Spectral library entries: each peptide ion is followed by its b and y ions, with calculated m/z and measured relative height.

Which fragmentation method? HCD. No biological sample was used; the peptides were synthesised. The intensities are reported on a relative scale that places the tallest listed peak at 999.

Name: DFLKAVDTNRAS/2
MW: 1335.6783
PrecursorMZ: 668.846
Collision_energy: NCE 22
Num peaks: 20
106.050 40 y1
263.103 470 b2
376.187 330 b3
447.231 60 y4
481.257 589 y9++
504.282 120 b4
537.799 470 y10++
548.279 529 y5
575.319 330 b5
580.807 250 b10++
611.333 579 y11++
616.325 679 b11++
663.306 549 y6
674.387 240 b6
762.374 509 y7
789.414 360 b7
833.411 999 y8
890.462 30 b8
961.506 280 y9
1004.505 40 b9

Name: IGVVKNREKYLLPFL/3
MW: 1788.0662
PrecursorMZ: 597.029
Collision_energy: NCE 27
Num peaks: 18
132.102 280 y1
171.113 60 b2
270.181 80 b3
279.170 130 y2
369.250 20 b4
376.223 390 y3
489.307 30 y4
512.817 10 b9++
594.348 30 b10++
650.890 230 b11++
707.432 999 b12++
710.919 30 y11++
755.959 110 b13++
760.453 60 y12++
809.988 40 y13++
829.493 480 b14++
838.498 150 y14++
1300.774 20 b11

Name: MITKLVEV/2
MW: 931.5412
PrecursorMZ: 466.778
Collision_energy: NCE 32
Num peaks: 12
118.086 589 y1
245.132 370 b2
247.129 160 y2
294.183 150 b5++
346.180 80 b3
459.281 60 y4
474.274 110 b4
587.376 400 y5
686.427 170 b6
688.424 999 y6
801.508 180 y7
815.470 130 b7

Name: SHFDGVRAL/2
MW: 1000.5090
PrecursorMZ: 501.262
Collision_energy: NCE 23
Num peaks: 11
225.098 949 b2
359.240 30 y3
372.167 210 b3
400.196 40 b7++
435.714 50 b8++
457.746 270 y8++
487.194 90 b4
515.330 170 y5
630.357 300 y6
643.283 20 b6
777.425 999 y7

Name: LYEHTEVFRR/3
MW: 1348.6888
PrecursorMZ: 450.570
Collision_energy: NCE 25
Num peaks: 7
175.119 30 y1
277.155 80 b2
289.182 30 y4++
404.227 70 y6++
472.757 280 y7++
537.278 999 y8++
618.810 769 y9++

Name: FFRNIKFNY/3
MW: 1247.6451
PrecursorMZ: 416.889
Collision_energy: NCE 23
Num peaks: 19
182.081 549 y1
226.126 20 b3++
283.148 20 b4++
295.144 50 b2
296.124 20 y2
339.690 20 b5++
403.737 110 b6++
443.193 10 y3
451.245 30 b3
477.271 270 b7++
477.761 330 y7++
534.293 999 b8++
551.296 879 y8++
565.288 150 b4
571.287 110 y4
678.372 410 b5
806.467 80 b6
953.536 20 b7
954.516 10 y7

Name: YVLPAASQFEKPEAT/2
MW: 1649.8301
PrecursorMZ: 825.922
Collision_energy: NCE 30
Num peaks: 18
120.066 20 y1
191.103 20 y2
263.139 999 b2
376.223 90 b3
417.198 200 y4
473.276 20 b4
545.293 120 y5
615.350 20 b6
638.314 430 y12++
674.336 50 y6
694.856 130 y13++
821.404 70 y7
949.463 20 y8
1036.495 90 y9
1107.532 80 y10
1178.569 50 y11
1275.622 320 y12
1388.706 40 y13

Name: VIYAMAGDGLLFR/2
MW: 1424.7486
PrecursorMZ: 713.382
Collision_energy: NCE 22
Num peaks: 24
175.119 140 y1
213.160 609 b2
322.187 140 y2
376.223 320 b3
435.271 150 y3
447.260 450 b4
490.255 80 y9++
525.774 30 y10++
578.301 260 b5
605.377 180 y5
607.305 709 y11++
649.338 310 b6
663.847 40 y12++
706.359 40 b7
720.404 150 y6
777.425 999 y7
821.386 50 b8
848.462 859 y8
878.408 40 b9
979.503 659 y9
1050.540 380 y10
1104.576 30 b11
1213.603 739 y11
1251.644 30 b12